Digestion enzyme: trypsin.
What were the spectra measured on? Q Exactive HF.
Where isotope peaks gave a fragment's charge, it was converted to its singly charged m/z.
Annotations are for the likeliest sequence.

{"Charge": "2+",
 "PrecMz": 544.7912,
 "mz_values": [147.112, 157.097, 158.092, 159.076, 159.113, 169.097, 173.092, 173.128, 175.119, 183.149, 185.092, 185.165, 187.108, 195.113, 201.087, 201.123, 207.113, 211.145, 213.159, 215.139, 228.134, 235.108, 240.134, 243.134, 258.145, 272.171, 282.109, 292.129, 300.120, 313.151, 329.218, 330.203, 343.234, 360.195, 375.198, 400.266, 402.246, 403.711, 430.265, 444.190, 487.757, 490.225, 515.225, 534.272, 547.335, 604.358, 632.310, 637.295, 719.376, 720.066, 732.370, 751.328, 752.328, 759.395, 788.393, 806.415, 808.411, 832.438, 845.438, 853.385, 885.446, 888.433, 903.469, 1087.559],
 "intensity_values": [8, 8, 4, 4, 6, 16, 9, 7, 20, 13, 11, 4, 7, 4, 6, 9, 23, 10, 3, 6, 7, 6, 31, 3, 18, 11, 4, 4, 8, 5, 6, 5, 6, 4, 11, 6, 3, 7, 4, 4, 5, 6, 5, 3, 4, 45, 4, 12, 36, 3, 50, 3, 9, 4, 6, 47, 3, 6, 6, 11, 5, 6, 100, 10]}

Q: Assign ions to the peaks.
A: 147.112 [y1] | 159.113 [a2] | 169.097 [b2-18] | 187.108 [b2] | 201.123 [y2-17] | 240.134 [b3-18] | 258.145 [b3] | 313.151 [internal PTN] | 444.190 [internal PTNM] | 515.225 [internal PTNMA] | 534.272 [y5] | 732.370 [y7] | 885.446 [y9-17]

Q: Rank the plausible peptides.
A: VSAVPTNMAAK (0.99)

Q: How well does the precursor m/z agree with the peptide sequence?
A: The computed m/z is 544.7921; the error is therefore -1.6 ppm.

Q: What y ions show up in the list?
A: y1, y5 and y7.